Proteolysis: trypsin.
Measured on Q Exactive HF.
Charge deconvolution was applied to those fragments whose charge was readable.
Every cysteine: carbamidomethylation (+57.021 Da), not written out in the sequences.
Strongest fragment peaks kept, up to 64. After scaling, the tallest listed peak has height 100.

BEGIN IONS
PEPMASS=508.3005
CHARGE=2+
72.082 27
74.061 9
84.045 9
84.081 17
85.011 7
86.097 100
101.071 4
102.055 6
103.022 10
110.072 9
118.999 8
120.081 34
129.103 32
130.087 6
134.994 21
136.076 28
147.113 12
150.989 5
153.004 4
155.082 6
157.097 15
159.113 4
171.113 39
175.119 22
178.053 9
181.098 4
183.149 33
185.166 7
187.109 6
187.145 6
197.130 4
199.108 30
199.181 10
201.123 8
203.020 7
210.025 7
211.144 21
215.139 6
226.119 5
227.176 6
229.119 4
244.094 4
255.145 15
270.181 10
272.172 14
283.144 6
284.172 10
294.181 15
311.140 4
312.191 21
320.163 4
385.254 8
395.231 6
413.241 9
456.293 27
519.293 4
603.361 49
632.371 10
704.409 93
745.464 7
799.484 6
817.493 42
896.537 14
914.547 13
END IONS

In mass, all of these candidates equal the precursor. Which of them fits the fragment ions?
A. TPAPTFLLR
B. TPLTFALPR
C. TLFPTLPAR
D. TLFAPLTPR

B, i.e. TPLTFALPR. Match counts for b and y ions: 4 for A, 11 for B, 4 for C and 4 for D.

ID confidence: high
Marked peaks:
* 175.12 = y1
* 272.17 = y2
* 385.25 = y3
* 456.29 = y4
* 603.36 = y5
* 704.41 = y6
* 817.49 = y7
* 914.55 = y8
* 199.11 = b2
* 312.19 = b3
* 413.24 = b4
* 255.15 = y2-NH3
* 799.48 = y7-H2O
* 896.54 = y8-H2O
* 181.10 = b2-H2O
* 294.18 = b3-H2O
* 395.23 = b4-H2O
* 74.06 = a1
* 171.11 = a2
* 183.15 = internal-PL-CO
* 187.15 = internal-LT-CO
* 197.13 = internal-LT-H2O
* 211.14 = internal-PL
* 215.14 = internal-LT
* 320.16 = internal-TFA
* 86.10 = Imm-L/I
* 120.08 = Imm-F